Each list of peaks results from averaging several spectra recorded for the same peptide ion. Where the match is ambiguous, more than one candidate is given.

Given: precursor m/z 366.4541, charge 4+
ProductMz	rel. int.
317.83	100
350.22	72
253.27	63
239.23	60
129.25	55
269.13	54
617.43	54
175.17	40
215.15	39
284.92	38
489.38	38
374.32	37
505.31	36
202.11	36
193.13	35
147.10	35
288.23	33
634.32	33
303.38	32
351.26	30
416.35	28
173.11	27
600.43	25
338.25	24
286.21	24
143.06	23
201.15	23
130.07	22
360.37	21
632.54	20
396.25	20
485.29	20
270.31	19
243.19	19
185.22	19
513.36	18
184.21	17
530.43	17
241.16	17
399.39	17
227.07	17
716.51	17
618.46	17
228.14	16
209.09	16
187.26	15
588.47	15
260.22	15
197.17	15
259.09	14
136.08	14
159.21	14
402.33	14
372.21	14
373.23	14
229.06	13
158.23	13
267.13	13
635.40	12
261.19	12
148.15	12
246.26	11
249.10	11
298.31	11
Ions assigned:
y1: 147.10
a2: 241.16
b4 2+: 253.27
b2: 269.13
y2-NH3: 286.21
y2: 303.38
b5 2+: 317.83
b6 2+: 374.32
y3: 416.35
b4: 505.31
y4-NH3: 513.36
y4: 530.43
y5-NH3: 600.43
y5: 617.43
y5 isotope: 618.46
b5: 634.32
b5 isotope: 635.40
y6: 716.51
Proposed sequence: HMVHELVSNLRK, probability 0.99
Modifications: none
Theoretical neutral mass: 1461.7875 Da
Explained intensity: 37%
Cleavages seen: 9 of 11
Stretches of unproven order: H1-M2, V3-H4

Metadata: The sample derives from Zea mays. Fragmentation: HCD. The fragment scans are low resolution (about ±0.5 m/z).